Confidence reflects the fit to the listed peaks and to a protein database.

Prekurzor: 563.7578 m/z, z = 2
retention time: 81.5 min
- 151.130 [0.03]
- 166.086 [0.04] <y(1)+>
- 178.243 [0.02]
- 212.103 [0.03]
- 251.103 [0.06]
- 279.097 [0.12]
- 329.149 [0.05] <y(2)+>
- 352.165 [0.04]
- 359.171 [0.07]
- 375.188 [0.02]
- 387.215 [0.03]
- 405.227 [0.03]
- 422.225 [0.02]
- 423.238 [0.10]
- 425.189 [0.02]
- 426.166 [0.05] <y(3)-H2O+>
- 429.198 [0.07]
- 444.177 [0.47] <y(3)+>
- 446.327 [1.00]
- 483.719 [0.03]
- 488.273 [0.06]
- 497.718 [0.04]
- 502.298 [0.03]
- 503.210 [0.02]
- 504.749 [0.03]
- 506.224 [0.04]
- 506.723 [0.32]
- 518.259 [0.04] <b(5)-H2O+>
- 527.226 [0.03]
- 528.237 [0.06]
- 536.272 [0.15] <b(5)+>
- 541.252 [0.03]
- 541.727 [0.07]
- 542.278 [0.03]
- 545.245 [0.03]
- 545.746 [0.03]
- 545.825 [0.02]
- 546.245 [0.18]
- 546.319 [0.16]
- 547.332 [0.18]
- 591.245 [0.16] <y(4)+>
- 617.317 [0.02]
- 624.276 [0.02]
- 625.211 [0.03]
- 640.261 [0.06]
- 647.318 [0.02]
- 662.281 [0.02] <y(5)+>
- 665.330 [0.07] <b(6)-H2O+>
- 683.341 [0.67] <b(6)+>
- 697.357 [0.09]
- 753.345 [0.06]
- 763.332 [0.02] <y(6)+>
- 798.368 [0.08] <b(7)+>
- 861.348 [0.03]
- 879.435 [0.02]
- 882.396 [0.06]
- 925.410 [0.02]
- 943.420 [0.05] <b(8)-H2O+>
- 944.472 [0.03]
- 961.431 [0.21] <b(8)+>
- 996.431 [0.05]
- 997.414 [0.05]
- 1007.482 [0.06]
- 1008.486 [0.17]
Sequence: IYSTAFDYF
ID confidence: 99%
PTMs: none
Theoretical neutral mass: 1125.5019 Da
Mass error: -0.7 ppm
Share of listed intensity explained: 35%
Cleavages seen: 6 of 8
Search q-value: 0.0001
Residues the ladder does not order: I1-S3

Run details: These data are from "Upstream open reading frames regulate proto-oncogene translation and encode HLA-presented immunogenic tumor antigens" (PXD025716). This sample is of Homo sapiens origin. Recorded for this sample: material: CD34-enriched hematopoietic progenitor cells from mobilized blood; clinical group: benign (no hematological malignancy); extract: HLA class I peptides (W6/32 immunoaffinity); method: nano-LC-MS/MS, Orbitrap Fusion Lumos, CID, positive. Enzyme field: none; sample not digested. Acquired with CID fragmentation.